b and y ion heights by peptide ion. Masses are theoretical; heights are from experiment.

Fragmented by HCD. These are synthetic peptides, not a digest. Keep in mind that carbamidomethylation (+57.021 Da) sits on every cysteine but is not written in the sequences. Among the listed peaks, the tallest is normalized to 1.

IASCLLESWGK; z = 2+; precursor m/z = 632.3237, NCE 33
147.11 | 1.00 (y1)
185.13 | 0.30 (b2)
204.13 | 0.21 (y2)
477.25 | 0.15 (y4)
606.29 | 0.33 (y5)
719.37 | 0.29 (y6)
832.46 | 0.26 (y7)
1079.52 | 0.39 (y9)
1150.56 | 0.16 (y10)

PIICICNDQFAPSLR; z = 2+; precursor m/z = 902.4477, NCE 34
175.12 | 0.80 (y1)
211.14 | 1.00 (b2)
288.20 | 0.81 (y2)
324.23 | 0.25 (b3)
472.29 | 0.54 (y4)
484.26 | 0.25 (b4)
543.32 | 0.29 (y5)
690.39 | 0.09 (y6)
818.45 | 0.28 (y7)
933.48 | 0.10 (y8)
1047.52 | 0.15 (y9)
1207.55 | 0.43 (y10)
1320.64 | 0.18 (y11)
1480.67 | 0.15 (y12)
1593.75 | 0.07 (y13)

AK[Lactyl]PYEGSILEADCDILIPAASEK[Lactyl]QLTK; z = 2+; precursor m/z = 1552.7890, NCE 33
147.11 | 0.01 (y1)
248.16 | 0.02 (y2)
272.16 | 0.07 (b2)
361.24 | 0.03 (y3)
489.30 | 0.04 (y4)
661.32 | 0.02 (b5)
689.42 | 0.07 (y5)
718.34 | 0.02 (b6)
818.46 | 0.02 (y6)
905.49 | 0.07 (y7)
918.46 | 0.02 (b8)
976.53 | 0.04 (y8)
1031.54 | 0.02 (b9)
1144.62 | 1.00 (y10)
1160.58 | 0.02 (b10)
1257.70 | 0.10 (y11)
1370.79 | 0.07 (y12)
1483.87 | 0.04 (y13)

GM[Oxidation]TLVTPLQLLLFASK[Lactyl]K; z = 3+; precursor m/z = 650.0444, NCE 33
147.11 | 0.44 (y1)
205.06 | 0.29 (b2)
306.11 | 0.23 (b3)
347.23 | 0.35 (y2)
383.23 | 0.06 (y6++)
419.20 | 0.14 (b4)
434.26 | 0.62 (y3)
505.30 | 0.50 (y4)
518.26 | 0.11 (b5)
619.31 | 0.12 (b6)
652.37 | 1.00 (y5)
665.41 | 0.11 (y11++)
765.45 | 0.91 (y6)
829.45 | 0.10 (b8)
878.53 | 0.53 (y7)
901.51 | 0.07 (b16++)
957.51 | 0.18 (b9)
991.62 | 0.31 (y8)
1070.59 | 0.15 (b10)
1119.68 | 0.07 (y9)
1329.81 | 0.12 (y11)

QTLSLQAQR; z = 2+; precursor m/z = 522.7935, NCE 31
175.12 | 0.41 (y1)
230.11 | 0.23 (b2)
251.64 | 0.03 (y4++)
303.18 | 0.23 (y2)
343.20 | 0.07 (b3)
351.70 | 0.08 (y6++)
374.21 | 0.33 (y3)
408.24 | 0.04 (y7++)
430.23 | 0.02 (b4)
458.76 | 0.03 (y8++)
502.27 | 0.54 (y4)
543.31 | 0.02 (b5)
615.36 | 0.47 (y5)
702.39 | 1.00 (y6)
815.47 | 0.69 (y7)
916.52 | 0.11 (y8)

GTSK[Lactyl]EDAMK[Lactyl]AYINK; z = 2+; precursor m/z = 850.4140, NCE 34
147.11 | 0.33 (y1)
159.08 | 0.13 (b2)
261.16 | 1.00 (y2)
374.24 | 0.48 (y3)
537.30 | 0.50 (y4)
608.34 | 0.54 (y5)
808.46 | 0.41 (y6)
939.50 | 0.50 (y7)
1010.53 | 0.37 (y8)
1125.56 | 0.65 (y9)
1254.60 | 0.74 (y10)

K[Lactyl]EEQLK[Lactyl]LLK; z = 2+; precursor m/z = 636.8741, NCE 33
147.11 | 0.62 (y1)
260.20 | 0.30 (y2)
330.17 | 0.38 (b2)
373.28 | 0.27 (y3)
450.74 | 0.03 (b6++)
459.21 | 0.21 (b3)
573.40 | 0.31 (y4)
587.27 | 0.10 (b4)
686.48 | 0.23 (y5)
700.35 | 0.16 (b5)
814.54 | 0.21 (y6)
900.47 | 0.10 (b6)
943.58 | 1.00 (y7)
1013.55 | 0.04 (b7)
1072.62 | 0.50 (y8)

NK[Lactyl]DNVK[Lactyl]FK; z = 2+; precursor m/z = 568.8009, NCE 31
147.11 | 0.27 (y1)
294.18 | 0.46 (y2)
315.17 | 0.47 (b2)
322.16 | 0.01 (b5++)
422.21 | 0.01 (b6++)
430.19 | 0.07 (b3)
494.30 | 0.43 (y3)
495.75 | 0.01 (b7++)
511.78 | 0.10 (y7++)
544.24 | 0.04 (b4)
593.37 | 0.08 (y4)
643.30 | 0.06 (b5)
707.41 | 0.31 (y5)
822.44 | 1.00 (y6)
843.42 | 0.01 (b6)
990.49 | 0.01 (b7)
1022.55 | 0.07 (y7)

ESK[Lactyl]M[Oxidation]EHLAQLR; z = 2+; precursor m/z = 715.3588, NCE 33
175.12 | 0.58 (y1)
288.20 | 0.19 (y2)
369.22 | 0.10 (y6++)
416.26 | 0.39 (y3)
417.20 | 0.14 (b3)
487.30 | 1.00 (y4)
507.26 | 0.16 (y8++)
564.23 | 0.06 (b4)
600.38 | 0.79 (y5)
607.32 | 0.28 (y9++)
628.30 | 0.06 (b10++)
650.84 | 0.25 (y10++)
693.28 | 0.05 (b5)
737.44 | 0.74 (y6)
830.33 | 0.12 (b6)
866.48 | 0.63 (y7)
943.42 | 0.07 (b7)
1013.52 | 0.14 (y8)
1142.51 | 0.05 (b9)